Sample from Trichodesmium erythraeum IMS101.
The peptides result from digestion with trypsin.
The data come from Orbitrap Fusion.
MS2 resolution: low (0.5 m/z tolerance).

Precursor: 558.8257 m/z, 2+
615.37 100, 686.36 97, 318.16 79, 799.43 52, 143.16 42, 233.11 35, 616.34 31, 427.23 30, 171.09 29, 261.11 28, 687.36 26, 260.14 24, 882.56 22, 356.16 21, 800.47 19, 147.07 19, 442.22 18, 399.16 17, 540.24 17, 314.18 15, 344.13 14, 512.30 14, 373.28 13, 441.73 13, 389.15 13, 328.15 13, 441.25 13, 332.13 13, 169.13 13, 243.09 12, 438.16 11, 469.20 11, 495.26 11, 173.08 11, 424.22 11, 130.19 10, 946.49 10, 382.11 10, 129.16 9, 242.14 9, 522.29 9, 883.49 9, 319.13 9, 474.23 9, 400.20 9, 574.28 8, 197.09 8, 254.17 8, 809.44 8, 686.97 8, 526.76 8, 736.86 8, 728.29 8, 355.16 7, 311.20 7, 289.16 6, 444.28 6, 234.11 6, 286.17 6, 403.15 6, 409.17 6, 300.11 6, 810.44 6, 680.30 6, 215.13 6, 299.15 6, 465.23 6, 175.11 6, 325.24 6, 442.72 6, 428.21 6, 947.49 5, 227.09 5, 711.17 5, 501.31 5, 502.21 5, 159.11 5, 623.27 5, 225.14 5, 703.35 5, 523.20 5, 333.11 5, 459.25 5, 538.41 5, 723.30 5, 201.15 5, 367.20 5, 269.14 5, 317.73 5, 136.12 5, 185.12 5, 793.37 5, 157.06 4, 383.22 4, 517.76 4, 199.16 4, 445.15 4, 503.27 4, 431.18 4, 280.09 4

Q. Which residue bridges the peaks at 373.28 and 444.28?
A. Gap: 71.00 | Match: alanine (A) | Residue mass: 71.04

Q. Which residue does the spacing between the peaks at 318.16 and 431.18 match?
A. A gap of 113.02 fits leucine or isoleucine (L/I), residue mass 113.08.

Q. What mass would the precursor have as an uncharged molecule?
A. Subtract 1.00728 from the m/z and multiply the result by 2: 1115.637 Da.

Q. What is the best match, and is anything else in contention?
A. GIM[+15.9949]LAGGGALLK
How sure: near certain, 99%

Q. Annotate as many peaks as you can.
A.
  147.07 y_1
  260.14 y_2
  373.28 y_3
  444.28 y_4
  501.31 y_5
  615.37 y_7
  686.36 y_8
  799.43 y_9
  946.49 y_10
  171.09 b_2
  318.16 b_3
  431.18 b_4
  129.16 y_1-H2O
  242.14 y_2-H2O
  427.23 y_4-NH3
  300.11 b_3-H2O
  143.16 a_2
  403.15 a_4
  474.23 a_5
  428.21 y_4-NH3 isotope
  800.47 y_9 isotope
  947.49 y_10 isotope

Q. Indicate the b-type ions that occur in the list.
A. b2, b3 and b4.

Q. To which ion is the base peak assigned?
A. The ion y_7 accounts for m/z 615.37: the last 7 residues (GGGALLK), charge 1+.

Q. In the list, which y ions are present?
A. y1, y2, y3, y4, y5, y7, y8, y9 and y10.